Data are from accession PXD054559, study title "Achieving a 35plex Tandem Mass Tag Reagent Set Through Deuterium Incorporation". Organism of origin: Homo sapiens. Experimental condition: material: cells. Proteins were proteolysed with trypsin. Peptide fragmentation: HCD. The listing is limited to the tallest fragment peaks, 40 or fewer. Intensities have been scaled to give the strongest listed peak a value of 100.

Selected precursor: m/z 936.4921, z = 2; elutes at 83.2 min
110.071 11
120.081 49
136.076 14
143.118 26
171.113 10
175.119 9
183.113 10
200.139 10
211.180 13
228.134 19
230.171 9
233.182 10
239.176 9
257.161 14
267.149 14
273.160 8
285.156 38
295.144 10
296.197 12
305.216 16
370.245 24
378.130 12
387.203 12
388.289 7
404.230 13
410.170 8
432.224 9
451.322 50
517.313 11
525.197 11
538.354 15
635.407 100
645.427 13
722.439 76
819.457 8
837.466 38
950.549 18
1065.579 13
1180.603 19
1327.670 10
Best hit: GIGGIFFDDLDSPSK[TMTpro]
Chance of being right: 99%
Also possible: nothing close
Modified residues: a TMTpro tag on K15
Formula: C79[13C]7H131N17[15N]2O27
Monoisotopic mass: 1870.9637 Da
Intensity explained: 75%
Backbone bonds with an ion: 12 of 14
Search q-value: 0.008
Observed mass: 1870.970 Da
Order taken from the database: G1-I2, I5-F6
Peak assignments: F immonium (120.081), a2 (143.118), b2 (171.113), a3 (200.139), b3 (228.134), a4 (257.161), b4-H2O (267.149), b4 (285.156), int. FF (295.144), cleaved tag (305.216), int. FDD (378.130), int. FFD (410.170), y1 (451.322), int. FFDD (525.197), y2 (538.354), y3 (635.407), y4 (722.439), y5-H2O (819.457), y5 (837.466), y6 (950.549), y7 (1065.579), y8 (1180.603), y9 (1327.670)